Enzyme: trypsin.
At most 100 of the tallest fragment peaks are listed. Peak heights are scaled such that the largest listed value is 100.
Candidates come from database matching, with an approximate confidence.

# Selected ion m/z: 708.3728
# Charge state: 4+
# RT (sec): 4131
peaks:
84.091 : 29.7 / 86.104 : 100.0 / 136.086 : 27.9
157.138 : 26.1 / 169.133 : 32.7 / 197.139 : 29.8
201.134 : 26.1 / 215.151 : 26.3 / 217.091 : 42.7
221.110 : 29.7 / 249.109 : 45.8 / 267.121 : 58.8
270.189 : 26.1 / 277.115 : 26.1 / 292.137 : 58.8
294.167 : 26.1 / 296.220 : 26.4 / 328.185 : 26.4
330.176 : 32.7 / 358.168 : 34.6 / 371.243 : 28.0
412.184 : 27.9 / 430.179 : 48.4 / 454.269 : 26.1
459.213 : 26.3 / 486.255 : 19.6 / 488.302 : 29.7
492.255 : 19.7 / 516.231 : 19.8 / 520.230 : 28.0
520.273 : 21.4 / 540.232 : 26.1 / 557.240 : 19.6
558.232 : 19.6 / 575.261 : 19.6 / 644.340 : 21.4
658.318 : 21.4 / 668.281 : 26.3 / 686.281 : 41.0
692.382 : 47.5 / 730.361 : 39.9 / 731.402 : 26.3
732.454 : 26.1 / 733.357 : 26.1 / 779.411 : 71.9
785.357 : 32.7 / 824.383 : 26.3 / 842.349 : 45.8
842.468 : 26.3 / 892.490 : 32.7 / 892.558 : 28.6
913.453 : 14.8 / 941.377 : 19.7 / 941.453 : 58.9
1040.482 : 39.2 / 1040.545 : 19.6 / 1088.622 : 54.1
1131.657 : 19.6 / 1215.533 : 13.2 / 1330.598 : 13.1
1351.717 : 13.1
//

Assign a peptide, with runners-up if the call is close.
EHYQQVGVVITDLEMPVISGFEVLK
Certainty: confident, 99%

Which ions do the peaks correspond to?
488.30 y4
692.38 y6
779.41 y7
892.49 y8
1088.62 y10
731.40 y13²⁺
430.18 b3
558.23 b4
686.28 b5
785.36 b6
842.35 b7
941.45 b8
1040.55 b9
540.23 b4-H2O
668.28 b5-H2O
824.38 b7-H2O
1351.72 b12-H2O
733.36 b13-NH3²⁺
913.45 a8
557.24 HYQQ internal

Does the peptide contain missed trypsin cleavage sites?
There are none.

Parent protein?
Chemotaxis protein CheV (BB451_04440, A0AB73QIV0, Helicobacter pylori), residues 235 to 259 (other genes whose proteins hold it: 7).

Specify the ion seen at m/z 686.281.
The ion b5 gives the peak at m/z 686.281; it corresponds to the first 5 residues (EHYQQ), charge 1+.

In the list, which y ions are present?
y4, y6, y7, y8, y10 and y13.